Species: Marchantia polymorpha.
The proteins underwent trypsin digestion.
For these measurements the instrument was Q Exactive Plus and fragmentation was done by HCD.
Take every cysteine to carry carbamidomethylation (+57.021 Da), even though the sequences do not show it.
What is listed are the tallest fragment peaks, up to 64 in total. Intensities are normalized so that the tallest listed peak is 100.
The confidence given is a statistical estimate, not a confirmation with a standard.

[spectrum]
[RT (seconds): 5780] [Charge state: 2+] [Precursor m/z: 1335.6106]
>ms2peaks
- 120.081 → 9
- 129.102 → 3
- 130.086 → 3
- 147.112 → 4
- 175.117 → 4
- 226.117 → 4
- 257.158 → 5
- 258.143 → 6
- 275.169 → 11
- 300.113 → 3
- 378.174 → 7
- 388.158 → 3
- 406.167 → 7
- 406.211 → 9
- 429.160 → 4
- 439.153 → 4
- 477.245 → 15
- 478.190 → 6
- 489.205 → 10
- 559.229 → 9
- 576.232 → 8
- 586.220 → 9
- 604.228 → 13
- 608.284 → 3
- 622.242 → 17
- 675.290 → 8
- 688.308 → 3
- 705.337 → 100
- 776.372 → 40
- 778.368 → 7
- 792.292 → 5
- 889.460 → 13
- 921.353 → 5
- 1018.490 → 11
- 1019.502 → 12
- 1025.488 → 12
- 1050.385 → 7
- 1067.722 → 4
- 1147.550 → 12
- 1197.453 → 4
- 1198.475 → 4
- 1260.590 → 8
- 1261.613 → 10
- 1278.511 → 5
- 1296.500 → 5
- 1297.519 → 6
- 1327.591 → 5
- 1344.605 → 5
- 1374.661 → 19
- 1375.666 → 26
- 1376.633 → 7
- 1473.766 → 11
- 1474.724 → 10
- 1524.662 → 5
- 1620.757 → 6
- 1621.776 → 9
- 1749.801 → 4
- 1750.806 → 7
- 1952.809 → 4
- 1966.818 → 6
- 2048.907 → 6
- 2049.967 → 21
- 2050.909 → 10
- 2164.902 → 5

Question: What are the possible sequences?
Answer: GSGGFTDPSDEFVNLEELAPMAMQK
How sure: 0.99
Also possible: n/a

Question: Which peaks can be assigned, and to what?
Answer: 147.11 y1, 275.17 y2, 406.21 y3, 477.25 y4, 608.28 y5, 705.34 y6, 776.37 y7, 889.46 y8, 1018.49 y9, 1147.55 y10, 1374.66 y12, 406.17 b5, 622.24 b7, 921.35 b10, 1050.39 b11, 1197.45 b12, 129.10 y1-H2O, 130.09 y1-NH3, 257.16 y2-H2O, 258.14 y2-NH3, 688.31 y6-NH3, 388.16 b5-H2O, 489.21 b6-H2O, 604.23 b7-H2O, 1278.51 b13-H2O, 378.17 a5, 429.16 int(PSDE), 559.23 int(PMAMQ), 675.29 int(PSDEFV), 120.08 immonium F, 1019.50 y9 iso1, 1375.67 y12 iso1

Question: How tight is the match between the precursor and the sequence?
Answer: That is an error of +2.9 ppm, since the calculated m/z is 1335.6067.